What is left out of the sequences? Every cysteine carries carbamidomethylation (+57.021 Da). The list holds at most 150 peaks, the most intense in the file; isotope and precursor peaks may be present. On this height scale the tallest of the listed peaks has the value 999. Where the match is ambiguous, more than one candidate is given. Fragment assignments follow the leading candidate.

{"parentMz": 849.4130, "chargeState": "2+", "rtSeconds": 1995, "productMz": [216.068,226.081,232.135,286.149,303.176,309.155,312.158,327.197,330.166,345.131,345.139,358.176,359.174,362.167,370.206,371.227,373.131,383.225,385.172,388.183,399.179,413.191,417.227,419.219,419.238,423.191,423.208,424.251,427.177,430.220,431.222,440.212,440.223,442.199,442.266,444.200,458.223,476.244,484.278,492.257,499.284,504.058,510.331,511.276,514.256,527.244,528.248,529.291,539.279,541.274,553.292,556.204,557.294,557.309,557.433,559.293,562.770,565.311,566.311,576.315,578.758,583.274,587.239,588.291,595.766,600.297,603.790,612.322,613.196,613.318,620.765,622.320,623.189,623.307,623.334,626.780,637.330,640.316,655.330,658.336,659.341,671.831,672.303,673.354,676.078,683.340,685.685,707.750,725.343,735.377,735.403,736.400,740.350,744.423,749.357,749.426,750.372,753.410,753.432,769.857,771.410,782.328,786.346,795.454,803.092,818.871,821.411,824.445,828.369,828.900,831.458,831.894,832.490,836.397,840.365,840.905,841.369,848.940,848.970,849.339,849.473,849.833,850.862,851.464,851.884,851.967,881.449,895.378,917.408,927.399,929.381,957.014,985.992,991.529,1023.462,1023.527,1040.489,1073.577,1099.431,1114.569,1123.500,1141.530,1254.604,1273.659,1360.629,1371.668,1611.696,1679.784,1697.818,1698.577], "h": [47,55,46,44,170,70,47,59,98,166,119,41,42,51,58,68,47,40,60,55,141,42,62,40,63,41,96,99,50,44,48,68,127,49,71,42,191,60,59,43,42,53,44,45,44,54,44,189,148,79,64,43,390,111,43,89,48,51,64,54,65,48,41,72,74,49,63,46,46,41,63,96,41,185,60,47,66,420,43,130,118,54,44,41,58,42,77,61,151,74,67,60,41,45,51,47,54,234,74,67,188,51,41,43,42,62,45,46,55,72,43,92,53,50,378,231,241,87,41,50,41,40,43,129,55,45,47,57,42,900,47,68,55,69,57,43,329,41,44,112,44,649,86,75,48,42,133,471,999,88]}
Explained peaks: 286.15 y3-17, 303.18 y3, 312.16 b3-18, 330.17 b3, 345.14 internal-TEN, 427.18 b4-17, 442.27 internal-NLTI, 458.22 internal-TENL, 539.28 b5-18, 557.29 b5, 565.31 y5, 658.34 b6, 725.34 y6, 740.35 y13-18^2, 749.36 y13^2, 753.41 b7-18, 771.41 b7, 840.37 y7, 840.91 precursor-17^2, 841.37 y7+i, 927.40 y8, 1023.46 y9-17, 1040.49 y9, 1123.50 y10-18, 1141.53 y10, 1254.60 y11, 1697.82 precursor
Best hit: VTENLTISDCYVAGR [99%]
Modifications: only the fixed ones
Elemental formula: C71H116N20O26S
Calculated monoisotopic mass: 1696.8090 Da
Share of listed intensity explained: 42%
Cleavages seen: 10 of 14
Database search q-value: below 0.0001
From protein: Endopygalactorunase (CCNA_00608, A0A0H3C448)
Species: Caulobacter vibrioides
Precursor neutral mass: 1696.811 Da

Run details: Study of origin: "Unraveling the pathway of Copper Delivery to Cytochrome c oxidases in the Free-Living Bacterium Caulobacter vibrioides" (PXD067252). Origin (species): Caulobacter vibrioides NA1000. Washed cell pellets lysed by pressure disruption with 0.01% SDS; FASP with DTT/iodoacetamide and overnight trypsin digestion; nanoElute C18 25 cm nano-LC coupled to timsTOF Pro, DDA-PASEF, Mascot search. Conditions of this sample: strain: NA1000; material: whole cells. Protein digestion was performed with trypsin. The measurements were made on timsTOF Pro.